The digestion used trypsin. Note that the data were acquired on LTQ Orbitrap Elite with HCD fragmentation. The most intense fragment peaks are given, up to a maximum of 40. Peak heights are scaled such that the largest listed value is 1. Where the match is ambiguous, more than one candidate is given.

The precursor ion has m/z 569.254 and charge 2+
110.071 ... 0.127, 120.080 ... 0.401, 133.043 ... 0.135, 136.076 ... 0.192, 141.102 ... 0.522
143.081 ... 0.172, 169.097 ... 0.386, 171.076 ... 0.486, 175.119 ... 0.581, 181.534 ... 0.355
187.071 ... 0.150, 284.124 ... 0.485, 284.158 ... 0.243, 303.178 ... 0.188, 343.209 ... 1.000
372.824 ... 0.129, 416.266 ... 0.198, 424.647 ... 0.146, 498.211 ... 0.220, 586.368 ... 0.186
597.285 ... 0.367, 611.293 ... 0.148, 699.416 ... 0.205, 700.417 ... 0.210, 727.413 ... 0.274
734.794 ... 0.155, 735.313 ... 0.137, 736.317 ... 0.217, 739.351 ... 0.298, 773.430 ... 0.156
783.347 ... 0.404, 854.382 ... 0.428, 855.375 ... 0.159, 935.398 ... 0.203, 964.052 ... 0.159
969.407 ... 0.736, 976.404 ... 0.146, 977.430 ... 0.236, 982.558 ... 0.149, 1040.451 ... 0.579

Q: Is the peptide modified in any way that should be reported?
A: Yes. To report: carbamidomethylation on C9.

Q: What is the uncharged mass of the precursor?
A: With 1.00728 as the proton mass, (m/z − 1.00728) × 2 = 1136.493 Da.

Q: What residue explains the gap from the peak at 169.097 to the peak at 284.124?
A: Difference 115.027, in line with aspartate (D) (residue mass 115.027).

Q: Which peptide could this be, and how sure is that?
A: PADAGEYVC(+57.02)R (very high)

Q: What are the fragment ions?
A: 175.119 y1; 597.285 y4; 783.347 y6; 854.382 y7; 969.407 y8; 1040.451 y9; 169.097 b2; 284.124 b3; 141.102 a2; 187.071 internal-AD; 133.043 Imm-C(cam); 136.076 Imm-Y

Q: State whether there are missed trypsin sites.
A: No, none.